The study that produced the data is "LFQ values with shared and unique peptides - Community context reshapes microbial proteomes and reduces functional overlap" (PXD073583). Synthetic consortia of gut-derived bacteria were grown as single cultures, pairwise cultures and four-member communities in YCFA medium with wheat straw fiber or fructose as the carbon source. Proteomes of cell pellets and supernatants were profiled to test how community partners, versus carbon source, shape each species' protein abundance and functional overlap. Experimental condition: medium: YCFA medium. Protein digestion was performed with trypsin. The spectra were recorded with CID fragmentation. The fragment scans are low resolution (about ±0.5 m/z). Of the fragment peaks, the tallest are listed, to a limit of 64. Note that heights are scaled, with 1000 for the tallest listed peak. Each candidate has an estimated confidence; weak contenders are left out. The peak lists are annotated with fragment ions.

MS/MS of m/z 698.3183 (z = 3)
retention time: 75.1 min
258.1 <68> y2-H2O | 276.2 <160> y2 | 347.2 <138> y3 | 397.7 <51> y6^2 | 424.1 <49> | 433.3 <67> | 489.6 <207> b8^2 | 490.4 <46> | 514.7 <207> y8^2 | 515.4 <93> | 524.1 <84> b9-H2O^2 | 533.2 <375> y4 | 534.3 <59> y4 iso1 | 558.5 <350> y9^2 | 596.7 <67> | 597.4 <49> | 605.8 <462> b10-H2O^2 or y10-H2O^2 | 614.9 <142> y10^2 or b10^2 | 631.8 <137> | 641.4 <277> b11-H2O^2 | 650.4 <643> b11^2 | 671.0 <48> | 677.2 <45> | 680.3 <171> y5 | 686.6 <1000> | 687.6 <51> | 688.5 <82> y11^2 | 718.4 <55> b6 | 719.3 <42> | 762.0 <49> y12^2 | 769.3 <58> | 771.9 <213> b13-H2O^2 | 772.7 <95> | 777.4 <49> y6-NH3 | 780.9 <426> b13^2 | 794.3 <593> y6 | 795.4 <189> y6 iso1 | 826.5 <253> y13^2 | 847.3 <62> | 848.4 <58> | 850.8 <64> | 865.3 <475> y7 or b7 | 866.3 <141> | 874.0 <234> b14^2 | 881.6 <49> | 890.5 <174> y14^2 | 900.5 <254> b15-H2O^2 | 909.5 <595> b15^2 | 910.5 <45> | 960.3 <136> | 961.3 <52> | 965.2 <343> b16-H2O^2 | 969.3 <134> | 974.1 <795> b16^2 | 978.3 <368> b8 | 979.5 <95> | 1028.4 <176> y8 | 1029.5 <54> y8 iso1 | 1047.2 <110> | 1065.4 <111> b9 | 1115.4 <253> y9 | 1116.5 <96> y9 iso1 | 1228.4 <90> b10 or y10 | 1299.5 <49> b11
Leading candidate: EALQEM(ox)FISYANM(ox)WAEK - 99%
Modifications: oxidation on M6 and oxidation on M13; Theoretical neutral mass: 2091.9282 Da; Error: +2.3 ppm; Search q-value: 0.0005; From protein: Putative endopeptidase (SAMN02745229_03745, A0A1M6EM26); Protein positions: 613-629; Organism: Butyrivibrio fibrisolvens; Observed mass: 2091.933 Da; Residues whose order the peaks leave open: E1-L3, F7-I8, Y10-A11